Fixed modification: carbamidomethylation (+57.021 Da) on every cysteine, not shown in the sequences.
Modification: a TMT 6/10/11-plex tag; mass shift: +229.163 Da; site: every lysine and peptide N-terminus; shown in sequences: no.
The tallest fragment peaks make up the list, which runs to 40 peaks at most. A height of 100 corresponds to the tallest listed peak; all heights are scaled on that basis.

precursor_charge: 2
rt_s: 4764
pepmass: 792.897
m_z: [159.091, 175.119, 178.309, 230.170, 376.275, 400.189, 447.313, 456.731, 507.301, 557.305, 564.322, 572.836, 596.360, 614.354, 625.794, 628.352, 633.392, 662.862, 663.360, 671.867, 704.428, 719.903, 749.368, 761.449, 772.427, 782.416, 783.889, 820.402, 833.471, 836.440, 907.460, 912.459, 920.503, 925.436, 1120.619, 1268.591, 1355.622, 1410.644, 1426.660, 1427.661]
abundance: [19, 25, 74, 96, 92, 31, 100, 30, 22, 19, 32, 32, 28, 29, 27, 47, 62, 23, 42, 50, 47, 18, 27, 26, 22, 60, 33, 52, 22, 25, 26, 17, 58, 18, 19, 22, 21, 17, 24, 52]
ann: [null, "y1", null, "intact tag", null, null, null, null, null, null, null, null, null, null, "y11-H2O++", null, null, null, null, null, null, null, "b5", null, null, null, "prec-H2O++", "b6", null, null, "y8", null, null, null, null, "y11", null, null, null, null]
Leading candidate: STMEAAISEFNR [0.90]
Chemical formula: C64[13C]4H110N17[15N]O23S
Monoisotopic mass: 1583.7816 Da
Backbone bonds with an ion: 5 of 11
Precursor neutral mass: 1583.779 Da
Order not shown by the fragments: T2-E4, I7-N11
Another precursor seems to contribute: RVSAGLAENQSLSEAWAK [z=3] - y1 376.275, y2 447.313, y3 633.392, y4 704.428, y5 833.471, y6 920.503, y8 1120.619

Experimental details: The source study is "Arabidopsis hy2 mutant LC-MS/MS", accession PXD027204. Species sampled: Arabidopsis thaliana. Experimental condition: strain: Col-4; material: seedlings; genotype: wild type; medium: half-strength Murashige and Skoog, 1% sucrose, agar; fraction: 5. Cleaved with trypsin. The spectra come from Orbitrap Fusion Lumos, and fragmentation was by HCD.